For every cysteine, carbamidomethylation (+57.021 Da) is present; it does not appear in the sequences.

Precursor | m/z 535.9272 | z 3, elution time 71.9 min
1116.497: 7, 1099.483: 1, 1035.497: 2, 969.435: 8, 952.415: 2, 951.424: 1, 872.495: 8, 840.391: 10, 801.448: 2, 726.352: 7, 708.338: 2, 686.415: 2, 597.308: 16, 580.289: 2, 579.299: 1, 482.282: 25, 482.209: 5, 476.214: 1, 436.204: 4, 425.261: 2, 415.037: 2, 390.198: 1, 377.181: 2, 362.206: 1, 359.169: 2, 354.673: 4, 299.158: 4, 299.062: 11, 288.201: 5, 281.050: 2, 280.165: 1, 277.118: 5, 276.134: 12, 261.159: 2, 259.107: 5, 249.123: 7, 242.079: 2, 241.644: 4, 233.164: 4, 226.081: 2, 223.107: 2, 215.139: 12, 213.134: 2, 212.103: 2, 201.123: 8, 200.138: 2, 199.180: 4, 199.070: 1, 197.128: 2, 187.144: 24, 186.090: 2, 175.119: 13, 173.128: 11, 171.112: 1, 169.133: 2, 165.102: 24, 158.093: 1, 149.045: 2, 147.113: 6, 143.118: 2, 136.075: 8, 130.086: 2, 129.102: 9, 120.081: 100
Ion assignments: 120.08 = immonium F, 158.09 = y1-NH3, 175.12 = y1, 187.14 = int. TL-CO, 197.13 = int. TL-H2O, 213.13 = y3^2, 215.14 = int. TL, 233.16 = int. LF-CO, 241.64 = y4^2, 249.12 = int. FE-CO, 259.11 = b2-NH3, 261.16 = int. LF, 276.13 = b2, 277.12 = int. FE, 288.20 = y2, 299.16 = y5^2, 354.67 = y6-H2O^2, 359.17 = b3-H2O, 362.21 = int. TLF, 377.18 = b3, 425.26 = y3, 476.21 = y8-H2O^2, 482.28 = y4, 597.31 = y5, 708.34 = y6-H2O, 726.35 = y6, 840.39 = y7, 951.42 = y8-H2O, 952.42 = y8-NH3, 969.44 = y8, 1099.48 = y9-NH3, 1116.50 = y9
Peptide: FQTLFENEN(+0.98)GHIR, confident
Theoretical neutral mass: 1604.7583 Da
Mass error: +0.9 ppm
Intensity explained: 68%
Bond coverage: 11 of 12

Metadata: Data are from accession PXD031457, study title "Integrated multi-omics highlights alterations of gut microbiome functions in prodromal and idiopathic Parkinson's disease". Peptides were generated by digestion with trypsin. For these measurements the instrument was Q Exactive HF.